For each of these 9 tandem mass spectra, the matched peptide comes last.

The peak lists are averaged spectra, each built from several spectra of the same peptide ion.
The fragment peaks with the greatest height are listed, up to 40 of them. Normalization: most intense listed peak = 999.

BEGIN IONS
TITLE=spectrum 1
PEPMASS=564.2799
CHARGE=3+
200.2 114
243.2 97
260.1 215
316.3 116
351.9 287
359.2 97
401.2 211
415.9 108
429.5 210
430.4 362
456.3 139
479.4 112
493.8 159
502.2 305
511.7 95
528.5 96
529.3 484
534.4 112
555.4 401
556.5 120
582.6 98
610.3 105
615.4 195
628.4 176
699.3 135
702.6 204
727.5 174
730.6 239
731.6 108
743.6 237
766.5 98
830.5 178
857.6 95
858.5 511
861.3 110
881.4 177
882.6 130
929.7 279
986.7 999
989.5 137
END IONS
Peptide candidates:
1. RVEAVM[Oxidation]AGMDITPER (confidence 99%)
Annotated peaks: 351.9 -> b6++; 401.2 -> y3; 415.9 -> b8++; 456.3 -> b4; 502.2 -> y4; 555.4 -> b5; 556.5 -> b5 isotope; 615.4 -> y5; 830.5 -> b8; 861.3 -> y7; 989.5 -> y9

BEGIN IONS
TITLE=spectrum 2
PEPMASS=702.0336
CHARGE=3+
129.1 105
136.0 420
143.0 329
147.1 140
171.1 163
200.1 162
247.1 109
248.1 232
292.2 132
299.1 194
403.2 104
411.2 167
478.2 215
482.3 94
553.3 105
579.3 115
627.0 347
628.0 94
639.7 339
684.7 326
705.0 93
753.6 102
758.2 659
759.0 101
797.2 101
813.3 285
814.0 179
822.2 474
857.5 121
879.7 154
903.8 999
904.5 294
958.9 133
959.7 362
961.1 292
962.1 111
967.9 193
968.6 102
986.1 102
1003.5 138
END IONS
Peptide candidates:
1. VAQYQFDFGLRPSIAYTK (confidence 99%)
Annotated peaks: 129.1 -> y1-H2O; 136.0 -> immonium Y; 143.0 -> a2; 147.1 -> y1; 171.1 -> b2; 248.1 -> y2; 299.1 -> b3; 411.2 -> y3; 482.3 -> y4; 553.3 -> y10++; 627.0 -> y11++; 684.7 -> y12++; 758.2 -> y13++; 822.2 -> y14++; 903.8 -> y15++; 967.9 -> y16++

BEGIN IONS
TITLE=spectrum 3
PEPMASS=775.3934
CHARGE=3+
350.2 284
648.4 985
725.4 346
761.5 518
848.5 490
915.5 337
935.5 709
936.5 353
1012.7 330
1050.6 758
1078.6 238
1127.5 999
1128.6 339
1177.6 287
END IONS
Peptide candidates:
1. VLVIHYTADDFDSSLATLTDK (confidence 90%)
Annotated peaks: 648.4 -> y6; 725.4 -> b6; 761.5 -> y7; 848.5 -> y8; 935.5 -> y9; 936.5 -> y9 isotope; 1012.7 -> b9; 1050.6 -> y10; 1127.5 -> b10; 1128.6 -> b10 isotope

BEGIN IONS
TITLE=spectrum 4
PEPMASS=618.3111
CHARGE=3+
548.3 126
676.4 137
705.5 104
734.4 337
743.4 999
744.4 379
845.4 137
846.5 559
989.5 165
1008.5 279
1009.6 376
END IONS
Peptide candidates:
1. RLDYQGIYTPDQVER (confidence 90%)
Annotated peaks: 548.3 -> b4; 676.4 -> b5; 705.5 -> a6; 743.4 -> y6; 744.4 -> y6 isotope; 846.5 -> b7; 989.5 -> y8-H2O; 1009.6 -> b8

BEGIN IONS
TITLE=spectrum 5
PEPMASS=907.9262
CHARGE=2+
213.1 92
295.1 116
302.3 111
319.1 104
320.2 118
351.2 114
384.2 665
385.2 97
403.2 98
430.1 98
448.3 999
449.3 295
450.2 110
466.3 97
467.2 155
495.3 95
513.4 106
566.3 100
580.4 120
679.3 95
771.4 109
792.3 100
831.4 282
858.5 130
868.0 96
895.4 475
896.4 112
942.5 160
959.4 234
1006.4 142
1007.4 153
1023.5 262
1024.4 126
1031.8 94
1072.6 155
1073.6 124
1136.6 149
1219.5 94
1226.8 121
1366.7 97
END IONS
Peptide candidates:
1. VIN[Deamidated]GFM[Oxidation]IQGGGFEPGM[Oxidation]K (confidence 99%)
Annotated peaks: 213.1 -> b2; 351.2 -> y3; 385.2 -> b4; 448.3 -> y4; 449.3 -> y4 isotope; 679.3 -> b6; 792.3 -> b7; 858.5 -> y16++; 895.4 -> y9; 896.4 -> y9 isotope; 1006.4 -> y10-NH3; 1023.5 -> y10; 1024.4 -> y10 isotope; 1136.6 -> y11

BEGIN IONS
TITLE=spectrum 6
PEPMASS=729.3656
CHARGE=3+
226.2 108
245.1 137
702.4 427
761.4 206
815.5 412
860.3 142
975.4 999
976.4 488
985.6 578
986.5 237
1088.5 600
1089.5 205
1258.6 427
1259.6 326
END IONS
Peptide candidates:
1. RSEESN[Deamidated]GVDLLGIIDEDVPK (confidence 90%)
Annotated peaks: 226.2 -> b2-H2O or y2-H2O; 702.4 -> y6; 761.4 -> b7; 815.5 -> y7; 860.3 -> b8; 975.4 -> b9; 976.4 -> b9 isotope; 985.6 -> y9; 986.5 -> y9 isotope; 1088.5 -> b10; 1089.5 -> b10 isotope; 1258.6 -> b12; 1259.6 -> b12 isotope

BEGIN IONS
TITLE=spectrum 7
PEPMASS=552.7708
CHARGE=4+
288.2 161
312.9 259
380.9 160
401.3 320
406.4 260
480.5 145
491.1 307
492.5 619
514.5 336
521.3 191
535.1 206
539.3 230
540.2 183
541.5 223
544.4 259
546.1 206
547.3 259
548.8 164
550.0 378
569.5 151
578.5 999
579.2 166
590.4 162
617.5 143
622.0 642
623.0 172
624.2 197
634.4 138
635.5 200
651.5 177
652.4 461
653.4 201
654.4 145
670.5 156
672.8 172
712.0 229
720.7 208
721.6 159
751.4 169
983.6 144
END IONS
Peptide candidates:
1. WGHSAIVNTSGN[Deamidated]GDC[Carbamidomethyl]HIILR (confidence 99%)
Annotated peaks: 288.2 -> y2; 401.3 -> y3; 406.4 -> y6++; 492.5 -> y8++; 514.5 -> y4; 521.3 -> b5-H2O; 539.3 -> b5; 550.0 -> y9++; 569.5 -> y10-H2O++; 578.5 -> y10++; 622.0 -> y11++; 634.4 -> b6-H2O; 651.5 -> y5; 652.4 -> b6; 653.4 -> b6 isotope; 751.4 -> b7; 983.6 -> y8

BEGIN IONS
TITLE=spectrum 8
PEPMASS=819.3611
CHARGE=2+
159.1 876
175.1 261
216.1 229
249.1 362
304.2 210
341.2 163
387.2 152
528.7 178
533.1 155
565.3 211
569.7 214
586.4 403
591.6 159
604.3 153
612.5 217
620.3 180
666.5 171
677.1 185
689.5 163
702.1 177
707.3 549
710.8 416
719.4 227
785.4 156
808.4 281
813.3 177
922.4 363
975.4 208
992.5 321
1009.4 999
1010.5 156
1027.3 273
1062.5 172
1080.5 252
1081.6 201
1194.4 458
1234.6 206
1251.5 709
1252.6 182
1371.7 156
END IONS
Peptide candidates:
1. SLWGNASNTSSNDER (confidence 99%)
Annotated peaks: 159.1 -> immonium W; 175.1 -> y1; 304.2 -> y2; 387.2 -> b3; 533.1 -> y4; 620.3 -> y5; 707.3 -> y6; 719.4 -> y13++; 808.4 -> y7; 813.3 -> b8-NH3; 922.4 -> y8; 1009.4 -> y9; 1010.5 -> y9 isotope; 1062.5 -> y10-H2O; 1080.5 -> y10; 1081.6 -> y10 isotope; 1194.4 -> y11; 1251.5 -> y12; 1252.6 -> y12 isotope

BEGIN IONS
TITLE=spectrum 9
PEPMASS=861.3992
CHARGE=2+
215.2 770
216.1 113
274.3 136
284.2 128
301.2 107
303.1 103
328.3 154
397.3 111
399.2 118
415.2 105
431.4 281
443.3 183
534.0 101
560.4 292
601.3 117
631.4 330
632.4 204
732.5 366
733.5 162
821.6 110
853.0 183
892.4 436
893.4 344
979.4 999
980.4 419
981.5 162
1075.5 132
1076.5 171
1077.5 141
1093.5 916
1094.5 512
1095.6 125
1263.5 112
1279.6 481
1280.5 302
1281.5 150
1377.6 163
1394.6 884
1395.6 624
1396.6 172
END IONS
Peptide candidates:
1. TIIDWNSC[Carbamidomethyl]TAEQQR (confidence 99%)
Annotated peaks: 215.2 -> b2; 303.1 -> y2; 328.3 -> b3; 415.2 -> a4; 431.4 -> y3; 443.3 -> b4; 560.4 -> y4; 601.3 -> a5; 631.4 -> y5; 732.5 -> y6; 733.5 -> y6 isotope; 892.4 -> y7; 979.4 -> y8; 980.4 -> y8 isotope; 1075.5 -> y9-H2O; 1076.5 -> y9-NH3; 1077.5 -> y9-NH3 isotope; 1093.5 -> y9; 1094.5 -> y9 isotope; 1279.6 -> y10; 1280.5 -> y10 isotope; 1377.6 -> y11-NH3; 1394.6 -> y11; 1395.6 -> y11 isotope

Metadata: Derived from Escherichia coli. How were the ions fragmented? By HCD. Fragments were measured at unit resolution, so match them within 0.5 m/z.